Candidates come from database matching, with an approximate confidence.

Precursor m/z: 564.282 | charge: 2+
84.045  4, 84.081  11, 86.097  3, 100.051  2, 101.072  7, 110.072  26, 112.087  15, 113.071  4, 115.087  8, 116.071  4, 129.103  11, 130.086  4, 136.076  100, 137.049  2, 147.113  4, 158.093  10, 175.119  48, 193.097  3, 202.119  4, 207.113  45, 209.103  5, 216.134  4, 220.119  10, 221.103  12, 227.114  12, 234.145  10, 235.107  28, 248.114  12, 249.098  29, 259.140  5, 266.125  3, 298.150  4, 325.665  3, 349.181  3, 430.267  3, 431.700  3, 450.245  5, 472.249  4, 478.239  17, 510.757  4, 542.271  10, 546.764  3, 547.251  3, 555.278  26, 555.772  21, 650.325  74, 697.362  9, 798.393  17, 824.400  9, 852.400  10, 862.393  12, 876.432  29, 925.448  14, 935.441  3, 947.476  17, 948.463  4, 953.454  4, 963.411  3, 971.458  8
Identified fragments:
175.119: y1 +R
650.325: y6
325.665: y6++
235.107: b2 +YA
478.239: b4 +SR
852.400: b8
953.454: b9 +T
158.093: y1-NH3
259.140: y2-NH3
876.432: y8-NH3
947.476: y9-NH3
935.441: b9-H2O
207.113: a2
450.245: a4
824.400: a8
925.448: a9
555.278: precursor-H2O++
555.772: precursor-NH3++
112.087: immonium R-NH3
136.076: immonium Y
Assignment: YASRPGGYTR, probable
PTMs: none
Formula: C49H74N16O15
Monoisotopic mass: 1126.5520 Da
Explained intensity: 63%
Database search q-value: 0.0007
Source protein: Large ribosomal subunit protein bL17 (rplQ, Q1D747)
Position in protein: 87-96
Species: Myxococcus xanthus
Measured neutral mass: 1126.549 Da
Order not fixed by the main ion series: Y1-A2, S3-R4, P5-Y8

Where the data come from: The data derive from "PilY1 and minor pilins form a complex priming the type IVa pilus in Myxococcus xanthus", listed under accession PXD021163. Organism: Myxococcus xanthus DK 1622. The sample: strain: DK1622 derivative. Proteins were digested with trypsin. Data were collected on Q Exactive.